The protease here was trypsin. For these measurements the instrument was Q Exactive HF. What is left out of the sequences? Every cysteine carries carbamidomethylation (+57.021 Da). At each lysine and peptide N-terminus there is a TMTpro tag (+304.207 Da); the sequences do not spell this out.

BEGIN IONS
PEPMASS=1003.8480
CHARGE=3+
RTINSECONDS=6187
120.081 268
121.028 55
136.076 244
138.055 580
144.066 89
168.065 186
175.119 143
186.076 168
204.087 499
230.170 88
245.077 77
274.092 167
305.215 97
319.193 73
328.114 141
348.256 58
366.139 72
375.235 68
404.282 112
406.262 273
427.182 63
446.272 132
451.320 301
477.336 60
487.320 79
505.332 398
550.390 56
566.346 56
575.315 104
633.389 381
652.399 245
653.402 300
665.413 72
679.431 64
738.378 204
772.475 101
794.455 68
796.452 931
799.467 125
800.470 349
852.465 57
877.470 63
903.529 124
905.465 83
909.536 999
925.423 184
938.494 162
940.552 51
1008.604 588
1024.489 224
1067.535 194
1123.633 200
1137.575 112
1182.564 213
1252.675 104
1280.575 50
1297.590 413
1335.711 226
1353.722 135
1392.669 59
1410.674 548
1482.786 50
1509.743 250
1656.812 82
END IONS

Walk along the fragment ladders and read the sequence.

With a charge of 3+, the precursor at m/z 1003.8480 amounts to 3008.522 Da as a neutral molecule.

Stepping through the y ions from the C-terminus, beginning from water plus a proton (19.018):
y1 175.119: +156.101 = R
y3 375.235: +200.116 = maybe L/I + S, or T + V; order not shown
y4 446.272: +71.037 = A
y5 575.315: +129.043 = E
y6 738.378: +163.063 = Y
y8 938.494: +200.116 = maybe L/I + S, or T + V; order not shown
y9 1067.535: +129.041 = E
y10 1182.564: +115.029 = D
y11 1297.590: +115.026 = D
y12 1410.674: +113.084 = L/I
y13 1509.743: +99.069 = V
y14 1656.812: +147.069 = F
End of the y ladder to MH+: 1352.72 = an unresolved gap

We read the b series from the N-terminus, starting from a proton (1.007):
b1 404.282: +403.275 = V with the terminal +304.21
b2 505.332: +101.050 = T
b3 633.389: +128.057 = Q
b4 796.452: +163.063 = Y
b5 909.536: +113.084 = L/I
b6 1008.604: +99.068 = V
b7 1123.633: +115.029 = D
b8 1252.675: +129.042 = E
b9 1353.722: +101.047 = T

These singly charged ions give only part of the sequence: VTQYLVDETFVLDDE[200.116 Da]YEA[200.116 Da]R. L stands for leucine or isoleucine, which have the same mass.

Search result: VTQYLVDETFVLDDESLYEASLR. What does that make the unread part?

The gap of 200.116 is SL, calculated 200.116.
The gap of 200.116 is SL, calculated 200.116.
Total: 3008.519 Da calculated, 3008.522 Da from the precursor.

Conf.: near certain, 99%
Assignments: b5 (909.536), b4 (796.452), b6 (1008.604), y12 (1410.674), y11 (1297.590), b2 (505.332), b3 (633.389), imm. F (120.081), y13 (1509.743), imm. Y (136.076), b9-H2O (1335.711), y10 (1182.564), y6 (738.378), b7 (1123.633), y9 (1067.535), y8 (938.494), y1 (175.119), b9 (1353.722), y4 (446.272), b1 (404.282), y5 (575.315), b8 (1252.675), whole tag (305.215), y14 (1656.812), b2-H2O (487.320), int. DE (245.077), y3 (375.235), a2 (477.336), y12-H2O (1392.669), b10-H2O (1482.786), y11-NH3 (1280.575)